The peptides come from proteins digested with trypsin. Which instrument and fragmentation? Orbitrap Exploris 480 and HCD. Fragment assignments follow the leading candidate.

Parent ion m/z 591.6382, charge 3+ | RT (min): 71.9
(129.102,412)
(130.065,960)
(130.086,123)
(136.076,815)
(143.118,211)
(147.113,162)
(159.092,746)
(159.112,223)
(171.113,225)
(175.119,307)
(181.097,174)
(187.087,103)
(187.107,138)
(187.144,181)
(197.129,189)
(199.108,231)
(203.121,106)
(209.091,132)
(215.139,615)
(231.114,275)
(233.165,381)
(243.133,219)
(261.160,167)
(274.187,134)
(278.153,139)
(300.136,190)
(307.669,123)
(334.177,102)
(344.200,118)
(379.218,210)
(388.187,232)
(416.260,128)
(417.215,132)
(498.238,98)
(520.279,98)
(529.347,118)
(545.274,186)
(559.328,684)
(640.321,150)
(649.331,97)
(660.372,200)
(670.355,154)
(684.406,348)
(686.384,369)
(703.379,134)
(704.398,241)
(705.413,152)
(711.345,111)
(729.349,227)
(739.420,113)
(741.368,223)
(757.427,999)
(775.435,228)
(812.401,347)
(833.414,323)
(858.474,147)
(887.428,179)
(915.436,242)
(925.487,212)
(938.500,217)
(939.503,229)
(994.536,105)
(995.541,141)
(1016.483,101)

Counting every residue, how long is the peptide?
15 residues in total.

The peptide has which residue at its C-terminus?
K, lysine.

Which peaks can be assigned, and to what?
y1 (147.113), y5 (559.328), y6 (660.372), y7 (757.427), y7^2 (379.218), y8 (858.474), b4 (545.274), b6 (729.349), b7 (915.436), b8 (1016.483), y1-H2O (129.102), y1-NH3 (130.086), y7-H2O (739.420), b6-H2O (711.345), int PAM (300.136), int PTPAM (498.238), imm W (159.092)

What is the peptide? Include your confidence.
1) KTEWPSWTPTPAMIK, 0.98

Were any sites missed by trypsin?
Number missed: 1, directly after K1.